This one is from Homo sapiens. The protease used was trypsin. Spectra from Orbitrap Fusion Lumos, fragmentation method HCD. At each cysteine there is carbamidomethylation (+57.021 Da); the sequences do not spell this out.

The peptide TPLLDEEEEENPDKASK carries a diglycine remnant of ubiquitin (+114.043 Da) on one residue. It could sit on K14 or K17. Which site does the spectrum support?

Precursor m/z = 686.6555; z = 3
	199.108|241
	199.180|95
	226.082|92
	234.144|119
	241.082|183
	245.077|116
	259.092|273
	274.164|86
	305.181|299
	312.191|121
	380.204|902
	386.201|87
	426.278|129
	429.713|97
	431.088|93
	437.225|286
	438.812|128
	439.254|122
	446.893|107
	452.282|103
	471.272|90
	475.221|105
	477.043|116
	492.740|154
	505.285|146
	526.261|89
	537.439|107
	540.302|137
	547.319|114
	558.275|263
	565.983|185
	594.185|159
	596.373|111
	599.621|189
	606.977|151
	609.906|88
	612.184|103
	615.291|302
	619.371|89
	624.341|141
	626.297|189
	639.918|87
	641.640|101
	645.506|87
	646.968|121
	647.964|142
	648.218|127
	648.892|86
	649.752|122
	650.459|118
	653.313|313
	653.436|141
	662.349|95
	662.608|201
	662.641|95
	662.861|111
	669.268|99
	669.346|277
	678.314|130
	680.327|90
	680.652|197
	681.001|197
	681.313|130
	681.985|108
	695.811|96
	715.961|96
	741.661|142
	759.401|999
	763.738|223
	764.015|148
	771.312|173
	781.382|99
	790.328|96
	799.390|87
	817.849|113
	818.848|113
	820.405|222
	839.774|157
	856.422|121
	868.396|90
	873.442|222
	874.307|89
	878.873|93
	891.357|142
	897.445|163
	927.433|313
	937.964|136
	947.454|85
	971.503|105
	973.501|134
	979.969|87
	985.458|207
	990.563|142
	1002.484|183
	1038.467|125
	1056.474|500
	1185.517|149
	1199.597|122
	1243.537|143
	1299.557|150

Modification site K14, peptide TPLLDEEEEENPDK[GG]ASK. There is a fit between y2 at 234.144 and y3 at 305.181 and K14, and none between y2 at 234.144 and y3 at 305.181 and K17.

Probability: 99%
Interpreted peaks: 199.108 [b2], 234.144 [y2], 274.164 [y4++], 305.181 [y3], 312.191 [b3], 380.204 [y6++], 437.225 [y7++], 439.254 [internal PLLD], 492.740 [y8-H2O++], 526.261 [internal PDK[GG]A], 540.302 [b5], 547.319 [y4], 662.349 [y5], 669.346 [b6], 680.652 [p-H2O+++], 759.401 [y6], 856.422 [y7-NH3], 873.442 [y7], 927.433 [b8], 985.458 [y8-NH3], 1002.484 [y8], 1038.467 [b9-H2O], 1056.474 [b9], 1185.517 [b10], 1243.537 [y10-NH3], 1299.557 [b11]